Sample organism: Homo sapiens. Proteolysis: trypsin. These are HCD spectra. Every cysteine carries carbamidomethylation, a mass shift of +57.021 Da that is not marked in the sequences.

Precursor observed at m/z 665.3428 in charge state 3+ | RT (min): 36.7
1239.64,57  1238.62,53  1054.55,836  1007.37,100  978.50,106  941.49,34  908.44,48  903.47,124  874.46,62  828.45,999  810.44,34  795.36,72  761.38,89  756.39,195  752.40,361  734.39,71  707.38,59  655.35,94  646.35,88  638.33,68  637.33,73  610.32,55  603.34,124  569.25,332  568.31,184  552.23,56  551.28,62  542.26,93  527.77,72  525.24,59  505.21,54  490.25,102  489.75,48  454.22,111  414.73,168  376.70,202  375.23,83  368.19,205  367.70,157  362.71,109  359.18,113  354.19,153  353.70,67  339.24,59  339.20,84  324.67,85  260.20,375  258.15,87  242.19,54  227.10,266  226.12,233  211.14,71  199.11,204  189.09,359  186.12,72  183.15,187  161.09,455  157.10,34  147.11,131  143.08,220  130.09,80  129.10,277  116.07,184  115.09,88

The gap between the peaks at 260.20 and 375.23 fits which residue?
Taking the difference yields 115.03, in agreement with aspartate (D), residue mass 115.03.

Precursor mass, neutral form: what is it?
Take the m/z, subtract 1.00728, multiply what remains by 3, and you get 1993.007 Da.

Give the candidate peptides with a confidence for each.
TSPLKDNPSPEPQLDDIK - very high, 99%

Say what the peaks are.
y7 828.45; y9 1054.55; a2 161.09; y2 260.20; b2 189.09; y1-H2O 129.10; internal PE 227.10; internal PQ 226.12; internal PE-CO 199.11; b7 756.39; internal PL-CO 183.15; internal PLKDN 568.31; y7^2+ 414.73; y1 147.11; y5 603.34; y16^2+ 903.47; y4 490.25; a3 258.15; internal PQL 339.20; y3 375.23; y1-NH3 130.09; y9^2+ 527.77; internal PL 211.14; internal PLK 339.24; y2-H2O 242.19; y11 1238.62; y7-H2O 810.44

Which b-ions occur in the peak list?
b2 and b7.

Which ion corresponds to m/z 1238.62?
Assignment for m/z 1238.62: y11, i.e. the last 11 residues (PSPEPQLDDIK), charge 1+.

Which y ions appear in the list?
y1, y2, y3, y4, y5, y7, y9, y11 and y16.

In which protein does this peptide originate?
ELL-associated factor 1 (EAF1, Q96JC9), residues 157 to 174.